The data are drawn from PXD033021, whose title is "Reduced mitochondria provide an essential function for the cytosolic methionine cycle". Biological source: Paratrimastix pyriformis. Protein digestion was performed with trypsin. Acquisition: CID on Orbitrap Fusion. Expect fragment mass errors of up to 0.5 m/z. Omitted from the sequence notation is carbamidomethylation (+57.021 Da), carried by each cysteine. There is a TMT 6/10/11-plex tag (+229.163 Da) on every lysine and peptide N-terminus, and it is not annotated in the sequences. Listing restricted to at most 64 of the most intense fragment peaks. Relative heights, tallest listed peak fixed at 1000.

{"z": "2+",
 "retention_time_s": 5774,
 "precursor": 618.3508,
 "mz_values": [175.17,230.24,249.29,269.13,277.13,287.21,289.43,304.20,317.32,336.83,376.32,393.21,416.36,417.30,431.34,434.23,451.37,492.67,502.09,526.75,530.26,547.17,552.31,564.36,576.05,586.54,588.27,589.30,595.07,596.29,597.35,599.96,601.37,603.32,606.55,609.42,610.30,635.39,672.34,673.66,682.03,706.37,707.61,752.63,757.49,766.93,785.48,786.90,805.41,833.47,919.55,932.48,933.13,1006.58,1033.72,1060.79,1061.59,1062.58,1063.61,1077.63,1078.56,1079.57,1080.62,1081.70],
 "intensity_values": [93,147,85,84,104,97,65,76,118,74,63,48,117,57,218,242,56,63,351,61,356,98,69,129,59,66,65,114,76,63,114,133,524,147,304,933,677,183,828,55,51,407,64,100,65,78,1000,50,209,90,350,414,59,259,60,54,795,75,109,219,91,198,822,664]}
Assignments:
175.17: y1 +R
304.20: y2 +E
564.36: y4 +LF
635.39: y5 +A
706.37: y6 +A
805.41: y7 +V
919.55: y8 +N
317.32: b1 +S
431.34: b2 +N
530.26: b3 +V
601.37: b4 +A
672.34: b5 +A
785.48: b6 +L
932.48: b7 +F
1061.59: b8 +E
287.21: y2-NH3
434.23: y3-NH3
757.49: a6
609.42: parent-H2O++
1062.58: b8 iso1
Call: SNVAALFER
ID confidence: 0.99
Mods: only the fixed ones
Calculated monoisotopic mass: 1234.6873 Da
Precursor mass error: -0.2 ppm
Explained intensity: 53%
Bond coverage: 8 of 8
Protein's organism: Paratrimastix pyriformis
Measured neutral mass: 1234.687 Da
Residues whose order the peaks leave open: none